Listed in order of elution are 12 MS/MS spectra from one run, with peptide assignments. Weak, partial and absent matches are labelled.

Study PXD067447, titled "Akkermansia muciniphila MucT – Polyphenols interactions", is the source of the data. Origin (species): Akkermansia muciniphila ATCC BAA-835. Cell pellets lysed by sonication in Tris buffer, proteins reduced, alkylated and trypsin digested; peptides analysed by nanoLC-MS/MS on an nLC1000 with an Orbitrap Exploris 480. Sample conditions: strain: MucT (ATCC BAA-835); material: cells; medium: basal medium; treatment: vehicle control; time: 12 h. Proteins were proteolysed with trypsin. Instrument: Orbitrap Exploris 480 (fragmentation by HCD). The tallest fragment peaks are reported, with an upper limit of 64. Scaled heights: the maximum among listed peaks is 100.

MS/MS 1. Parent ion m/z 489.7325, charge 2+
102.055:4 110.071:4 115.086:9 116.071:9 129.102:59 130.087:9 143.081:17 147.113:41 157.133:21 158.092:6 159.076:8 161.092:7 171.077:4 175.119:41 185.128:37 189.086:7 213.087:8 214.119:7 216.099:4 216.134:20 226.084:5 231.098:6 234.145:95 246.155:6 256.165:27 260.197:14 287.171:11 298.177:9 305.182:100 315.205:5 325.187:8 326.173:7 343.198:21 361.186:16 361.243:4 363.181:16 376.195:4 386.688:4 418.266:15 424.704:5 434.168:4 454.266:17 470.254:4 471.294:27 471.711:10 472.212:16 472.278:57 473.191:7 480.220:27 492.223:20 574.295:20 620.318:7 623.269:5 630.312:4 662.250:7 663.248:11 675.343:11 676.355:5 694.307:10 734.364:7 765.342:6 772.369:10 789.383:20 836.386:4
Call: AAAAAAEM(+15.99)EK - fairly high
Error: +1.7 ppm | Bonds covered: 5 of 9
Peaks accounted for:
147.113: y1
623.269: y5
694.307: y6
765.342: y7
836.386: y8
143.081: b2
214.119: b3
129.102: y1-18
130.087: y1-17
630.312: y6-64
115.086: a2
102.055: immonium E

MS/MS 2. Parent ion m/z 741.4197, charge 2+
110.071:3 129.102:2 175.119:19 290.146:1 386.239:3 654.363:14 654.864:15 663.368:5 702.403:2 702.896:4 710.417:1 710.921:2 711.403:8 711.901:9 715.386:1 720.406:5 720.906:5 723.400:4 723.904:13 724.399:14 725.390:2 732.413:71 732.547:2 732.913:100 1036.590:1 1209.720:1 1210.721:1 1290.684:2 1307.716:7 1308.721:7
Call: RLSALGPGGLNRDR - fairly high
Error: +1.7 ppm | Bonds covered: 4 of 13
Peaks accounted for:
175.119: y1
290.146: y2
663.368: y13^2
1036.590: b11
1307.716: b13
654.363: b13^2
1290.684: b13-17
732.413: p-18^2
654.864: b13^2+i
732.913: p-18^2+i
1308.721: b13+i

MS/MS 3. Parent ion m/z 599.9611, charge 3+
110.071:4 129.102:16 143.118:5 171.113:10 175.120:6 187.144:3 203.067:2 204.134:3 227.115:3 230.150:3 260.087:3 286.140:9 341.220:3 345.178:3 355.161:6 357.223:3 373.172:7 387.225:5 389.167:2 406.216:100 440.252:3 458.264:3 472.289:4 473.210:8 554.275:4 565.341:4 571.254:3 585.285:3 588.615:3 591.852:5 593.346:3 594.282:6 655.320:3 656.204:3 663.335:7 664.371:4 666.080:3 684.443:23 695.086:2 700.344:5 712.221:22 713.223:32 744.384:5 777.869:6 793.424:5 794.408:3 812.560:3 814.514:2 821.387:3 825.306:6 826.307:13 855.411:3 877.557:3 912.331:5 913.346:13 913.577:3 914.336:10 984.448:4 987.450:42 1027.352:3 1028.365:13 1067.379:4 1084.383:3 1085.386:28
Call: SRNDQVATDTRLYCR - fairly high
Error: +1.5 ppm | Bonds covered: 6 of 14
Peaks accounted for:
175.120: y1
554.275: y4
406.216: y6^2
663.335: y11^2
777.869: y13^2
473.210: b4
700.344: b6
987.450: b9
227.115: b2-17
594.282: p-17^3
389.167: int(ATDT)

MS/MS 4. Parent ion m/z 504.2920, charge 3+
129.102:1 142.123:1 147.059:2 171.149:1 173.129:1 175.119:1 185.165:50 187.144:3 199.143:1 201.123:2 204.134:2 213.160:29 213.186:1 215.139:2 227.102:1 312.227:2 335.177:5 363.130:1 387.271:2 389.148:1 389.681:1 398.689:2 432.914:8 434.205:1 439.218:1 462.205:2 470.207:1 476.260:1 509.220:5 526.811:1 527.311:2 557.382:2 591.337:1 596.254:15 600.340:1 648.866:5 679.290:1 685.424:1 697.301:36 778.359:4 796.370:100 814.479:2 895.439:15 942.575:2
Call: LTPEQKEQAVVIR - fairly high
Error: +1.8 ppm | Bonds covered: 7 of 12
Peaks accounted for:
175.119: y1
387.271: y3
557.382: y5
814.479: y7
942.575: y8
600.340: y10^2
648.866: y11^2
432.914: y11^3
215.139: b2
526.811: y9-18^2
527.311: y9-17^2
591.337: y10-18^2
187.144: a2

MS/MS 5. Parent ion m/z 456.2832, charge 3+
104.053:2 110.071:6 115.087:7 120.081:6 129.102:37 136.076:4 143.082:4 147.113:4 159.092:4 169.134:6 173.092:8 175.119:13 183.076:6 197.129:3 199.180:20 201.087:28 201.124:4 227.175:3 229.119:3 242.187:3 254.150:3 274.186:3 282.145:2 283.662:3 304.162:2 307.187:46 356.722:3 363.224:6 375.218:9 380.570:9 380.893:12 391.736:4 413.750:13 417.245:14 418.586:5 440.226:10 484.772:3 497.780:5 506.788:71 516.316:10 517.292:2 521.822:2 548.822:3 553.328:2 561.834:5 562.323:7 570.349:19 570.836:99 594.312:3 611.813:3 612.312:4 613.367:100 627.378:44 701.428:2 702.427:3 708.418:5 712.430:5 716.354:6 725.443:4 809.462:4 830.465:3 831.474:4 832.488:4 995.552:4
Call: ILKWTPSRPLR - high
Error: +2.4 ppm | Bonds covered: 6 of 10
Peaks accounted for:
175.119: y1
725.443: y6
363.224: y6^2
506.788: y8^2
570.836: y9^2
380.893: y9^3
627.378: y10^2
418.586: y10^3
227.175: b2
413.750: b7^2
708.418: y6-17
497.780: y8-18^2
561.834: y9-18^2
562.323: y9-17^2
169.134: b3-18^2
809.462: b7-17
199.180: a2
242.187: int(LK)
159.092: immonium W
Likely co-fragmented peptide: EAVPVLER, 2+, precursor 456.76. Ions: b2 201.087, y2 304.162, y3 417.245, y4 516.316, y5 613.367, y6 712.430

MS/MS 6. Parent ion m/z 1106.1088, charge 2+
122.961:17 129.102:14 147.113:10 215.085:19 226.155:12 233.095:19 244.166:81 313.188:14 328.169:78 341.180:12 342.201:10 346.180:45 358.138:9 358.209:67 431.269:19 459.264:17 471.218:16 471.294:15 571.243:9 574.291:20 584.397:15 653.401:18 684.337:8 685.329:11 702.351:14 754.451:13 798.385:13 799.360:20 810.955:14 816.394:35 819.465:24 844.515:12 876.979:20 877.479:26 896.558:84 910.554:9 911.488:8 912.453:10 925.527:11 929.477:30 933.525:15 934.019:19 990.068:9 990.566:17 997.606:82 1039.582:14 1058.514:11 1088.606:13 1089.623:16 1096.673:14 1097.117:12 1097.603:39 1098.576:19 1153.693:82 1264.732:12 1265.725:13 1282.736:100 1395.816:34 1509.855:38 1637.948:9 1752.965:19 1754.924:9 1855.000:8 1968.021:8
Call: MTLIDQNIEGVTPSKLINPK - high
Error: +2.3 ppm | Bonds covered: 15 of 19
Peaks accounted for:
147.113: y1
244.166: y2
358.209: y3
471.294: y4
896.558: y8
997.606: y9
1096.673: y10
1153.693: y11
1282.736: y12
1395.816: y13
1509.855: y14
819.465: y15^2
1752.965: y16
876.979: y16^2
933.525: y17^2
990.068: y18^2
233.095: b2
346.180: b3
459.264: b4
574.291: b5
702.351: b6
816.394: b7
929.477: b8
1058.514: b9
129.102: y1-18
226.155: y2-18
341.180: y3-17
1264.732: y12-18
810.955: y15-17^2
215.085: b2-18
328.169: b3-18
684.337: b6-18
685.329: b6-17
798.385: b7-18
799.360: b7-17
912.453: b8-17
431.269: a4
1097.603: p-17^2
313.188: int(PSK)
342.201: int(LID)
358.138: int(DQN)
471.218: int(IDQN)
653.401: int(PSKLIN)
877.479: y16^2+i
934.019: y17^2+i
990.566: y18^2+i
1265.725: y12-18+i

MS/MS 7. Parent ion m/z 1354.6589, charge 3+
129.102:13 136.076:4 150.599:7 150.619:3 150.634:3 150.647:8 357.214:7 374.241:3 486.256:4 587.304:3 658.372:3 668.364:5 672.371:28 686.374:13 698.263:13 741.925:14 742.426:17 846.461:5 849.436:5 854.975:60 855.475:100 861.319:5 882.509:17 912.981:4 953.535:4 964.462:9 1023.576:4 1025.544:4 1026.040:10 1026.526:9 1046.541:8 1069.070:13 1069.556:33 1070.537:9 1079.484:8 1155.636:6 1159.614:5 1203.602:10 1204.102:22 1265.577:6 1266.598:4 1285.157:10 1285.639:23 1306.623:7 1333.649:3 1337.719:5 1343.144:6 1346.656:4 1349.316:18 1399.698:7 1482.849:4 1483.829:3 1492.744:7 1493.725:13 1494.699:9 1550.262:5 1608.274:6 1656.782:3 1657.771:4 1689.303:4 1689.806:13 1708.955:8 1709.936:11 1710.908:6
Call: KLDETVYDDSVLDYPGDSPEDPEPLLIHRESYNLK - high
Error: +2.9 ppm | Bonds covered: 17 of 34
Peaks accounted for:
374.241: y3
1046.541: y8
1159.614: y9
1482.849: y12
741.925: y12^2
1708.955: y14
854.975: y14^2
1025.544: y17^2
1069.070: y18^2
1203.602: y21^2
1285.157: y22^2
357.214: b3
486.256: b4
587.304: b5
686.374: b6
849.436: b7
964.462: b8
1079.484: b9
1265.577: b11
1493.725: b13
1656.782: b14
129.102: y1-18
846.461: y14-17^2
1333.649: y23-18^2
668.364: b6-18
136.076: immonium Y
742.426: y12^2+i
855.475: y14^2+i
1026.040: y17^2+i
1204.102: y21^2+i

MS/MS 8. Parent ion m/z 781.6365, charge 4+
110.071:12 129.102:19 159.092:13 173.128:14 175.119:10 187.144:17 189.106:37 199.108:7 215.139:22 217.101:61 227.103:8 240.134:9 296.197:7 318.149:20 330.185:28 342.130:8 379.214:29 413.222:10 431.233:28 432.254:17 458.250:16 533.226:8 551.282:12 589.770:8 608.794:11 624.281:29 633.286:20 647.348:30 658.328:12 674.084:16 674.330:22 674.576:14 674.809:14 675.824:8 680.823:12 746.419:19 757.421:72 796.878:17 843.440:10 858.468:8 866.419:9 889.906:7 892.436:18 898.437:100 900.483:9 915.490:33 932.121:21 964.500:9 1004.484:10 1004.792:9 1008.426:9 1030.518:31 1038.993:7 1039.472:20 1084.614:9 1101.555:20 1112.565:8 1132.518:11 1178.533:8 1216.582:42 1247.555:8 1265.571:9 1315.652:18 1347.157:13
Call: ICLTPEDEGTHELGLSIVDADGTPLDKER - high
Error: +2.9 ppm | Bonds covered: 14 of 28
Peaks accounted for:
175.119: y1
432.254: y3
757.421: y6
379.214: y6^2
858.468: y7
915.490: y8
458.250: y8^2
1030.518: y9
1101.555: y10
551.282: y10^2
1216.582: y11
608.794: y11^2
1315.652: y12
658.328: y12^2
843.440: y16^2
964.500: y18^2
1347.157: y25^2
898.437: y25^3
932.121: y26^3
217.101: b2
330.185: b3
431.233: b4
413.222: b4-18
189.106: a2
187.144: int(LT-28)
199.108: int(TP)
215.139: int(LT)
227.103: int(PE)
318.149: int(CLT)
342.130: int(PED)
110.071: immonium H

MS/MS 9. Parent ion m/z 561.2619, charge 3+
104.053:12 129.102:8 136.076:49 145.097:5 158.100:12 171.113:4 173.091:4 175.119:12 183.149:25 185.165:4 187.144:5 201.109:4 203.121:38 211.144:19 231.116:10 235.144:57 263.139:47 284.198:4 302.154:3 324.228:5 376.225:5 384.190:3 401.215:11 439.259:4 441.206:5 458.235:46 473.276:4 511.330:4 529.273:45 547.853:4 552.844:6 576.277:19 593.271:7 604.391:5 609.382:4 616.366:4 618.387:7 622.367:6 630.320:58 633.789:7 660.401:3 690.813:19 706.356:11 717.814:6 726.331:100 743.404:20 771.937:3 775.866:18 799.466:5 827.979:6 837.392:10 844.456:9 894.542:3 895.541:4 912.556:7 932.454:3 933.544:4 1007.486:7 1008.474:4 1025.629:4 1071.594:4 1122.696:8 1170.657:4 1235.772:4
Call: MVANDAMELARMCAR - fairly high
Error: +4.2 ppm | Bonds covered: 6 of 14
Peaks accounted for:
175.119: y1
576.277: y10^2
633.789: y11^2
690.813: y12^2
726.331: y13^2
775.866: y14^2
231.116: b2
302.154: b3
717.814: y13-17^2
593.271: b11-17^2
203.121: a2
104.053: immonium M
Likely co-fragmented peptide: YVIPIIDKKVNLTITAGPER, 4+, precursor 560.83. Ions: b2 263.139, b3 376.225, y3 401.215, y4 458.235, b4 473.276, y5 529.273, y6 630.320, y7 743.404, y8 844.456

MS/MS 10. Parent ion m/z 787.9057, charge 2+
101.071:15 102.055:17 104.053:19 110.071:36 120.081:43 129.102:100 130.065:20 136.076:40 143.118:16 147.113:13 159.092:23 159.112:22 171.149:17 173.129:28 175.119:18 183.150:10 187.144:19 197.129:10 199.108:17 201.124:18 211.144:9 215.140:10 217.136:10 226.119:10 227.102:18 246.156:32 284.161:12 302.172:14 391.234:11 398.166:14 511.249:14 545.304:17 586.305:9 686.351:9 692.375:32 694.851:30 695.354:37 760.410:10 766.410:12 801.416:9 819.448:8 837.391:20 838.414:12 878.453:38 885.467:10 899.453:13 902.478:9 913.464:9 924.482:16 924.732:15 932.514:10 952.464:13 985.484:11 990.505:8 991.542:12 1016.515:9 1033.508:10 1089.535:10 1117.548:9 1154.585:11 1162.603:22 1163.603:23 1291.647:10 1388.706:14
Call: SVPEGNLWFLADAR - high
Error: +5.0 ppm | Bonds covered: 9 of 13
Peaks accounted for:
175.119: y1
246.156: y2
545.304: y5
692.375: y6
878.453: y7
991.542: y8
1162.603: y10
1291.647: y11
1388.706: y12
694.851: y12^2
284.161: b3
159.112: a2
398.166: int(PEGN)
511.249: int(PEGNL)
102.055: immonium E
120.081: immonium F
159.092: immonium W
695.354: y12^2+i
1163.603: y10+i

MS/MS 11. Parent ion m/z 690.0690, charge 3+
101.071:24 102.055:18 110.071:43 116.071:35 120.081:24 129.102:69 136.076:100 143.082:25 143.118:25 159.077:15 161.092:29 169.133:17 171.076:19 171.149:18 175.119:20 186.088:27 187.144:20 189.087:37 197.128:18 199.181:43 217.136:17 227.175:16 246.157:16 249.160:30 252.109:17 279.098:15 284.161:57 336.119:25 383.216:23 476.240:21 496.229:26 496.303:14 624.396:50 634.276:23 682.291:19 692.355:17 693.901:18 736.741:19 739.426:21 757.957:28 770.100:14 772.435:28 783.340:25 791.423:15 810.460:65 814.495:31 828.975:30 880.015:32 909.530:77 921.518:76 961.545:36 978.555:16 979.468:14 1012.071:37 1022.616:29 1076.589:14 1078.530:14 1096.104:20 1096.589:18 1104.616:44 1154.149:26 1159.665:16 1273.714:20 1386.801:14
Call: ILGQLNAGDLFRGLTPAALK - low
Peaks accounted for:
772.435: y15^2
828.975: y16^2
921.518: y18^2
227.175: b2
961.545: b19^2
129.102: y1-18
199.181: a2
101.071: immonium Q
120.081: immonium F

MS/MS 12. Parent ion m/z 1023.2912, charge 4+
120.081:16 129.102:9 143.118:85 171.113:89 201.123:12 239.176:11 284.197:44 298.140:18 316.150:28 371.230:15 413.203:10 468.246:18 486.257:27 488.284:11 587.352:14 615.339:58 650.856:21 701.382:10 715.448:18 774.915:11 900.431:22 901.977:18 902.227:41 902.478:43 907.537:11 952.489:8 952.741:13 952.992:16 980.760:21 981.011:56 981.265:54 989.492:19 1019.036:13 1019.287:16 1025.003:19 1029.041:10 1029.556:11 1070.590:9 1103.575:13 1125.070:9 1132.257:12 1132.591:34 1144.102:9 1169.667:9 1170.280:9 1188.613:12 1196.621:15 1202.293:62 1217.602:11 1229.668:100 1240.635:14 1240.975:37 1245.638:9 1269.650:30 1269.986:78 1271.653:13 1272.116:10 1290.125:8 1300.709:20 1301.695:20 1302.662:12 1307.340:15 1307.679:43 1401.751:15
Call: AVLSDPISDFLTRLKNASLAGNEEFTAPCSNIKVEIAR - fairly high
Error: +3.7 ppm | Bonds covered: 16 of 37
Peaks accounted for:
488.284: y4
587.352: y5
715.448: y6
1229.668: y11
615.339: y11^2
1300.709: y12
650.856: y12^2
1401.751: y13
701.382: y13^2
774.915: y14^2
989.492: y18^2
1025.003: y19^2
1125.070: y21^2
1217.602: y23^2
1132.257: y31^3
1202.293: y33^3
1240.635: y34^3
1269.650: y35^3
952.489: y35^4
1307.340: y36^3
980.760: y36^4
171.113: b2
284.197: b3
371.230: b4
486.257: b5
1271.653: b24^2
468.246: b5-18
143.118: a2
1019.036: p-17^4
201.123: int(LS)
298.140: int(LSD-18)
316.150: int(LSD)
413.203: int(LSDP)
120.081: immonium F
952.741: y35^4+i
952.992: y35^4+2i
981.011: y36^4+i
981.265: y36^4+2i
1019.287: p-17^4+i
1132.591: y31^3+i
1240.975: y34^3+i
1269.986: y35^3+i
1307.679: y36^3+i